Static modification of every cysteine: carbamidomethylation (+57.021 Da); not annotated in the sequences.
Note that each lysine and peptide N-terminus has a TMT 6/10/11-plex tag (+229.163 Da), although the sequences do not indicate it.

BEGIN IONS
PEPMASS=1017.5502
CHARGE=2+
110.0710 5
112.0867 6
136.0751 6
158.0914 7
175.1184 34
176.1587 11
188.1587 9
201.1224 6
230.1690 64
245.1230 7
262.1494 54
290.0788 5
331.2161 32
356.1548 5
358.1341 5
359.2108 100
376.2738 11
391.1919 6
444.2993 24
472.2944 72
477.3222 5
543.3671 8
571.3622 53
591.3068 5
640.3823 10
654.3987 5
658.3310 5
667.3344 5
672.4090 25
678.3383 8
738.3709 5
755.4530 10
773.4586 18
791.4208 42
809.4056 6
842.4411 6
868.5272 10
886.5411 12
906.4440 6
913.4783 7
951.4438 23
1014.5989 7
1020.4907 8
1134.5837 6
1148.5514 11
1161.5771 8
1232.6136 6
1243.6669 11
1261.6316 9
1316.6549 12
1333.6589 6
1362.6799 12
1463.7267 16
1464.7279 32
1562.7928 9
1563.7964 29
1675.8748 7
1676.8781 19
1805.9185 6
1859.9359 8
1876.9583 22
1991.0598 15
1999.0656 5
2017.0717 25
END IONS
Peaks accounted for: 175.1184 (y1+ +R) | 262.1494 (y2+ +S) | 391.1919 (y3+ +E) | 591.3068 (y5+ +TV) | 678.3383 (y6+ +S) | 791.4208 (y7+ +L) | 906.4440 (y8+ +D) | 1020.4907 (y9+ +N) | 1148.5514 (y10+ +Q) | 1261.6316 (y11+ +L) | 1362.6799 (y12+ +T) | 1463.7267 (y13+ +T) | 1562.7928 (y14+ +V) | 1675.8748 (y15+ +I) | 359.2108 (b1+ +E) | 472.2944 (b2+ +I) | 571.3622 (b3+ +V) | 672.4090 (b4+ +T) | 773.4586 (b5+ +T) | 886.5411 (b6+ +L) | 1014.5989 (b7+ +Q) | 1243.6669 (b9+ +ND) | 158.0914 (y1-NH3+) | 245.1230 (y2-NH3+) | 654.3987 (b4-H2O+) | 755.4530 (b5-H2O+) | 868.5272 (b6-H2O+) | 331.2161 (a1+) | 444.2993 (a2+) | 543.3671 (a3+) | 201.1224 (internal VT) | 358.1341 (internal QND) | 112.0867 (imm. R-NH3) | 230.1690 (cleaved tag)
Candidate peptides:
  EIVTTLQNDLSTVESR | very high
Mods: only the fixed ones | Chemical formula: C83[13C]4H149N22[15N]O32 | Monoisotopic mass: 2033.0844 Da | Matched intensity: 69% | Bond coverage: 14 of 15 | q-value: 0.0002 | From protein: E3 ubiquitin-protein ligase TRAF7 (NEMVEDRAFT_v1g159793, A7RKK9) | Species: Nematostella vectensis

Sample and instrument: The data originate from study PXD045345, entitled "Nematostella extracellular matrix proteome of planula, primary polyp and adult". Sample organism: Nematostella vectensis. The sample: material: decellularized mesoglea (extracellular matrix). Digestion of the proteins employed trypsin. Acquisition was done on Q Exactive.